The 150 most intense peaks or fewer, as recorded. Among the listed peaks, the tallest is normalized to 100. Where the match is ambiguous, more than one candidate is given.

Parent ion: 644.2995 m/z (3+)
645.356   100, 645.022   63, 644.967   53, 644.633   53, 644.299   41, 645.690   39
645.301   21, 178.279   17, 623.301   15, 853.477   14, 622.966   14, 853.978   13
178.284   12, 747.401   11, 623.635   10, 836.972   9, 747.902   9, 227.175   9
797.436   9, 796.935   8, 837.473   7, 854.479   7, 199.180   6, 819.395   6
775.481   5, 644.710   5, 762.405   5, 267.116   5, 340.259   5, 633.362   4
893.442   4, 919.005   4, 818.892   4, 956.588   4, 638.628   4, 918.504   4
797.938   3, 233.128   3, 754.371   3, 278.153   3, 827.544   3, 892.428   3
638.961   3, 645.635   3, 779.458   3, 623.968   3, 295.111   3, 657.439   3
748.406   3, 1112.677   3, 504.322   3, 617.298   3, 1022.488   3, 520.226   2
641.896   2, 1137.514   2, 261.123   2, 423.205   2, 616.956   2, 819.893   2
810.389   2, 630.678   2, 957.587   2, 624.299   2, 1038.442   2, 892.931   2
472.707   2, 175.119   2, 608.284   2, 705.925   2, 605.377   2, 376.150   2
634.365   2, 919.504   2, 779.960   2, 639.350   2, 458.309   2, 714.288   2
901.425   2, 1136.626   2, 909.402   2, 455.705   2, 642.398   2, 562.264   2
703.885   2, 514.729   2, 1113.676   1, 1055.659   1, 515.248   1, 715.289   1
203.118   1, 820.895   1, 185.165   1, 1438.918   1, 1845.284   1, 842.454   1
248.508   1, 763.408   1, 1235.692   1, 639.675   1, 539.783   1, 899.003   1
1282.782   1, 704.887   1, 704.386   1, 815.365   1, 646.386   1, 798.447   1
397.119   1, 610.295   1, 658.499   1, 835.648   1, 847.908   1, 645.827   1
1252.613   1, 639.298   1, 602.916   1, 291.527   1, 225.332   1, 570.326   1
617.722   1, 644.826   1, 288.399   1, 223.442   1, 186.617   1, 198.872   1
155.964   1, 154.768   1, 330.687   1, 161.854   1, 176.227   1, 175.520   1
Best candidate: M[+15.9949]FEEKLDEMEELLMK (near certain)
Monoisotopic mass: 1929.8774 Da | Error: -0.4 ppm | Backbone bonds with an ion: 10 of 14 | Taxon: Bacillus subtilis
Peaks accounted for:
ion	m/z
y(2)-NH3	261.123
a(2)	267.116
y(2)	278.153
b(2)	295.111
y(4)	504.322
prec-CH4SO+++	622.966
prec-CH4SO+++ M+1	623.301
prec-CH4SO+++ M+2	623.635
prec-CH4SO+++ M+3	623.968
y(5)	633.362
y(5) M+1	634.365
prec-NH3+++	638.628
prec-NH3+++ M+1	638.961
prec-NH3+++ M+2	639.298
prec+++	644.299
prec+++ M+1	644.633
prec+++ M+2	644.967
prec+++ M+3	645.301
b(11)++	714.288
y(12)++	754.371
y(6)	762.405
y(6) M+1	763.408
y(13)++	818.892
y(13)++ M+1	819.395
y(13)++ M+2	819.893
y(14)++	892.428
y(14)++ M+1	892.931
y(7)	893.442
b(7)	909.402
y(8)	1022.488
b(8)	1038.442
y(9)	1137.514

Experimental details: This one is from Bacillus subtilis subsp. subtilis str. 168. In-cell crosslinking mass spectrometry with the cleavable crosslinker DSSO was used to map protein-protein interactions in Bacillus subtilis. For this dataset the soluble proteome of crosslinked cells was separated by protein size exclusion chromatography into pools, each digested, with crosslinked peptides enriched and fractionated by cation exchange and peptide size exclusion chromatography before LC-MS; results were used to validate AlphaFold-Multimer models. Cells crosslinked in suspension with DSSO, lysed; soluble proteome fractionated by protein SEC into pools; tryptic digestion; crosslinked peptides enriched by SCX and separated by peptide SEC; Orbitrap Fusion Lumos or Q Exactive HF LC-MS/MS. The sample: strain: 168; material: cells, soluble proteome; treatment: in-cell crosslinking with DSSO; extract: crosslinked peptides enriched by cation exchange and size exclusion chromatography. Digestion protease: trypsin. The instrument was Orbitrap Fusion Lumos.